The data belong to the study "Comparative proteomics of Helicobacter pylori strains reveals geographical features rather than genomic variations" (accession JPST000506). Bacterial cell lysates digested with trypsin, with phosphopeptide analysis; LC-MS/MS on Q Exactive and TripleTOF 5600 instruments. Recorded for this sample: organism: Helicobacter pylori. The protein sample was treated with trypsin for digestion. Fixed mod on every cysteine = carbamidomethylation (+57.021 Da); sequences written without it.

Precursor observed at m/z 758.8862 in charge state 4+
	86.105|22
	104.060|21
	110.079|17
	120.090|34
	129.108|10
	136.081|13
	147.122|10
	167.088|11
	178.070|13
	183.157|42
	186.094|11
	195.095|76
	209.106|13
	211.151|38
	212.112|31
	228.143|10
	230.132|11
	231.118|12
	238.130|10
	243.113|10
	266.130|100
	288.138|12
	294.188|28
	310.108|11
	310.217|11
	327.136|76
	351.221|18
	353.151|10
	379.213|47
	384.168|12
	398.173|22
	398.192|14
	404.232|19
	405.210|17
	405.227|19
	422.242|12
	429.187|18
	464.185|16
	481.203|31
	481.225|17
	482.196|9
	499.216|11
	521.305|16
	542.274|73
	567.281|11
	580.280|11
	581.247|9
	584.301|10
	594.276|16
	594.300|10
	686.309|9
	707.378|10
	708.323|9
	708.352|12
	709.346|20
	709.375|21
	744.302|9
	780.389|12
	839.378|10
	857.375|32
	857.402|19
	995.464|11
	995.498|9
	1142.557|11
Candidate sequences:
1. GHAIYPSMPLVPNDATLLFTNAGMVQFK - 0.90
Mods: none
Formula: C139H214N34O38S2
Precursor mass error: -4.7 ppm
Bonds covered: 12 of 27
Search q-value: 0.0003
Organism: Helicobacter pylori
Precursor neutral mass: 3031.516 Da
Order taken from the database: G1-H2, P6-M8, P9-L18, T20-N21, G23-M24, F27-K28
Fragment matches: 294.188 -> y2, 422.242 -> y3, 521.305 -> y4, 709.375 -> y6, 780.389 -> y7, 995.498 -> y9, 1142.557 -> y10, 195.095 -> b2, 266.130 -> b3, 379.213 -> b4, 542.274 -> b5, 857.402 -> b8, 429.187 -> b8²⁺, 404.232 -> y3-H2O, 405.210 -> y3-NH3, 708.352 -> b7-H2O, 839.378 -> b8-H2O, 167.088 -> a2, 238.130 -> a3, 351.221 -> a4, 243.113 -> NAG internal, 288.138 -> GMV internal, 310.217 -> PLV internal, 327.136 -> PND internal, 398.173 -> PNDA internal, 499.216 -> PNDAT internal